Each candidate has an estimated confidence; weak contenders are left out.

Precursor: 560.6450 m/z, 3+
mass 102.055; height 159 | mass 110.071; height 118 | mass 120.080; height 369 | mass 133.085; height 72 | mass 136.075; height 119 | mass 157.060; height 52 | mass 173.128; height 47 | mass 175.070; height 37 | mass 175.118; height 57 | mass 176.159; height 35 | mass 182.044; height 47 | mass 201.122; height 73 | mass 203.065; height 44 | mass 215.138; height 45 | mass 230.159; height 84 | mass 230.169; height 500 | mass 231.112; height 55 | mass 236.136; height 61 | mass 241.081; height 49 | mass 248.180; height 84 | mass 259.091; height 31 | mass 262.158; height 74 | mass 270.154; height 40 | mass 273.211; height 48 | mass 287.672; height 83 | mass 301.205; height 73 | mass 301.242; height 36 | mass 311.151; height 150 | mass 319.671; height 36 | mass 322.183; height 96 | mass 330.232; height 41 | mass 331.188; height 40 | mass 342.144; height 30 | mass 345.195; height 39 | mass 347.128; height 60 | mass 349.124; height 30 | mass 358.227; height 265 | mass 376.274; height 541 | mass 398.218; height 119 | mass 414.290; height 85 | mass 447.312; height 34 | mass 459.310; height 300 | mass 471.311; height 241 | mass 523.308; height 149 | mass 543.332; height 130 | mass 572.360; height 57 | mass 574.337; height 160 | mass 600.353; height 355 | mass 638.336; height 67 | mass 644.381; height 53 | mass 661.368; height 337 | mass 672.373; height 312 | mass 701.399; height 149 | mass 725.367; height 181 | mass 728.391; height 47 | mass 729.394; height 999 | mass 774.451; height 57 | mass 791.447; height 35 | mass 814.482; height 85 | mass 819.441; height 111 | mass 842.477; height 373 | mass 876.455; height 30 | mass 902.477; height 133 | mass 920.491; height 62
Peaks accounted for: 376.274 is y1; 523.308 is y2; 262.158 is y2^2; 638.336 is y3; 319.671 is y3^2; 725.367 is y4; 358.227 is b1; 471.311 is b2; 600.353 is b3; 729.394 is b4; 842.477 is b5; 459.310 is y2-CH4SO; 230.159 is y2-CH4SO^2; 574.337 is y3-CH4SO; 287.672 is y3-CH4SO^2; 661.368 is y4-CH4SO; 774.451 is y5-CH4SO; 330.232 is a1; 572.360 is a3; 701.399 is a4; 814.482 is a5; 102.055 is imm E; 230.169 is cleaved tag
Best candidate: (tmt)-QLEELLSDM(ox)K(tmt)
Conf.: 99%
Theoretical neutral mass: 1678.9217 Da
Mass error: -5.1 ppm
Bond coverage: 9 of 9
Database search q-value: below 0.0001
Order taken from the database: none

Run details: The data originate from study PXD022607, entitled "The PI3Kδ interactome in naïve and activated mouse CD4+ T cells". The origin of the sample is Mus musculus. Digested with trypsin. Run on Q Exactive Plus, fragmented with HCD.